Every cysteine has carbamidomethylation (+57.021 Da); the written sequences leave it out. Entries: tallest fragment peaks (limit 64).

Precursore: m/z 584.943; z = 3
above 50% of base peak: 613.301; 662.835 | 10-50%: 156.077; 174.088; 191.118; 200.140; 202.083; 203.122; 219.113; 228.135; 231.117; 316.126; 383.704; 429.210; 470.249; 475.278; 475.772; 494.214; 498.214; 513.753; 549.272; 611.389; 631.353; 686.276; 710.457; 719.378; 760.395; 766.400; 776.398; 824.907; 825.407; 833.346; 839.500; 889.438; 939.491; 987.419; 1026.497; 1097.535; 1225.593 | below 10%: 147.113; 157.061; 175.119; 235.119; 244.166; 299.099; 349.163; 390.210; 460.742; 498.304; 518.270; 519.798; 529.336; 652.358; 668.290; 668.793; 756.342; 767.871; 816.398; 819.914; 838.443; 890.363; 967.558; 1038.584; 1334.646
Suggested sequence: FAAKPHNPGFGMGGPMH [99%]
Molecular formula: C79H113N23O19S2 | Share of listed intensity explained: 19% | Bond coverage: 9 of 16 | Cleavage: one end was not made by the enzyme | Order not fixed by the main ion series: F1-A2, A3-K4, P5-H6, G11-M12, G13-M16
Labelled peaks: y1 = 156.077; a2 = 191.118; b2 = 219.113; b7 2+ = 383.704; b9 2+ = 460.742; y10 2+ = 494.214; y5 = 498.214; b6 = 652.358; y13 2+ = 668.290; y13 2+ isotope = 668.793; y7 = 686.276; b7 = 766.400; y8 = 833.346; y9 = 890.363; y10 = 987.419

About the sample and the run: Sampled organism(s): Cricetulus griseus. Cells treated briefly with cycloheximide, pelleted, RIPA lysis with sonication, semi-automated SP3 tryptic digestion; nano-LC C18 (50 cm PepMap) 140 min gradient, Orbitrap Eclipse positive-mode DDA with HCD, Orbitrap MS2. Sample details: strain: CHO-K1GS (non-antibody producing); material: cell pellet; medium: CD FortiCHO with 4 mM L-glutamine; treatment: cycloheximide before harvest; dose: 100 µg/ml for 5 min; time: 96 h (exponential phase). The peptides come from proteins digested with trypsin. How were the spectra acquired? On Orbitrap Eclipse, using HCD.